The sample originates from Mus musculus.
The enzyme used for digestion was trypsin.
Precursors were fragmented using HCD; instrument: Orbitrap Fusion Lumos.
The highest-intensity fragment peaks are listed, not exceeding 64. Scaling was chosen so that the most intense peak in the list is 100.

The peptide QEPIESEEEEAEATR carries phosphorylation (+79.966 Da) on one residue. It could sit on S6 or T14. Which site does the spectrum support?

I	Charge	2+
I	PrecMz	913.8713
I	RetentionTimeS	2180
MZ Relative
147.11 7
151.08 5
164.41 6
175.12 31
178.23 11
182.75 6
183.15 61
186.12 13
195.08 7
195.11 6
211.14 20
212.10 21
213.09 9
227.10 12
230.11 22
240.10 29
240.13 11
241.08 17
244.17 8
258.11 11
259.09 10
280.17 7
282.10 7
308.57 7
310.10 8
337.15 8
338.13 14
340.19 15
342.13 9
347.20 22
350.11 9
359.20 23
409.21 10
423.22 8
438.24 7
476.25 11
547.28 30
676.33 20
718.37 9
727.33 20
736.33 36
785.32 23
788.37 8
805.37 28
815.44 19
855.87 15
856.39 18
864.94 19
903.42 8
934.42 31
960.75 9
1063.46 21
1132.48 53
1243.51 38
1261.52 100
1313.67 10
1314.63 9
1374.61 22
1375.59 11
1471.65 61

The modification is assigned to S6: QEPIES[+79.9663]EEEEAEATR. The ions y5 at 547.28, y7 at 805.37 and y8 at 934.42 fit S6 and not T14.

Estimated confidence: 99%
Matched peaks:
175.12	y1
183.15	PI-CO internal
211.14	PI internal
227.10	EP internal
230.11	a2
240.10	b2-H2O
241.08	b2-NH3
258.11	b2
259.09	EE internal
338.13	b3-NH3
340.19	EPI internal
347.20	y3
476.25	y4
547.28	y5
676.33	y6
736.33	y13-H3PO4^2
785.32	y13^2
805.37	y7
934.42	y8
1063.46	y9
1132.48	y10-H3PO4
1261.52	y11-H3PO4
1374.61	y12-H3PO4
1471.65	y13-H3PO4